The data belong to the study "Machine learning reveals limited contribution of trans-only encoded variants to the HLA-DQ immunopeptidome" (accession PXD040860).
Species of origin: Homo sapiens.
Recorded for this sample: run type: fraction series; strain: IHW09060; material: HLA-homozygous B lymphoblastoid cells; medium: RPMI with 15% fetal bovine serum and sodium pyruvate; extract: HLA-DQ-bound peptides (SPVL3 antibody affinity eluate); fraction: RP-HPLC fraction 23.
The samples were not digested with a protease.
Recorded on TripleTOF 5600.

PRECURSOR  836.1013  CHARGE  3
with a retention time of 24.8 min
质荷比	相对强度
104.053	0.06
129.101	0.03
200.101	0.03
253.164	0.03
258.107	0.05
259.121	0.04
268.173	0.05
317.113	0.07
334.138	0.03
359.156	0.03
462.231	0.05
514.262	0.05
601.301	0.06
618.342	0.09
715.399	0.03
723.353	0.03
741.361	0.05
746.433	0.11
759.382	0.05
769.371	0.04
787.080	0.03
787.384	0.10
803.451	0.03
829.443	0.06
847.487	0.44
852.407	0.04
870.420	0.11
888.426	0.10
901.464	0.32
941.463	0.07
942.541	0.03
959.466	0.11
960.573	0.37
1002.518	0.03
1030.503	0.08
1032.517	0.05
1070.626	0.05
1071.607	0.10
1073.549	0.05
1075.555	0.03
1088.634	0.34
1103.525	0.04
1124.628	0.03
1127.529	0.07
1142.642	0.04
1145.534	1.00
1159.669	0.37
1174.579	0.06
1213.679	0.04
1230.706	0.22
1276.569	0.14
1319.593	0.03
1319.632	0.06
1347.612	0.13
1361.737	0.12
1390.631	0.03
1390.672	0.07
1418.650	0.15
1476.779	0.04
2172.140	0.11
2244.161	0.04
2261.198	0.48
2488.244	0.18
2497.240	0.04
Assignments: 334.138 (y2 +WE), 618.342 (y4 +RK), 746.433 (y5 +K), 847.487 (y6 +T), 960.573 (y7 +I), 1088.634 (y8 +Q), 1159.669 (y9 +A), 1230.706 (y10 +A), 1361.737 (y11 +M), 1476.779 (y12 +D), 514.262 (b4), 601.301 (b5 +S), 787.384 (b6 +W), 888.426 (b7 +T), 959.466 (b8 +A), 1030.503 (b9 +A), 1145.534 (b10 +D), 1276.569 (b11 +M), 1347.612 (b12 +A), 1418.650 (b13 +A), 1070.626 (y8-H2O), 1071.607 (y8-NH3), 1142.642 (y9-NH3), 1213.679 (y10-NH3), 769.371 (b6-H2O), 870.420 (b7-H2O), 941.463 (b8-H2O), 1127.529 (b10-H2O), 759.382 (a6), 1002.518 (a9), 1319.632 (a12), 1390.672 (a13), 200.101 (int(AQ)), 258.107 (int(AAD)), 359.156 (int(TAAD)), 104.053 (imm M)
Proposed peptide: EDLRSWTAADMAAQITKRKWE
Probability correct: 99%
Alternative assignments: n/a
PTMs: none | Intensity explained: 71% | Order taken from the database: E1-R4, R18-K19, W20-E21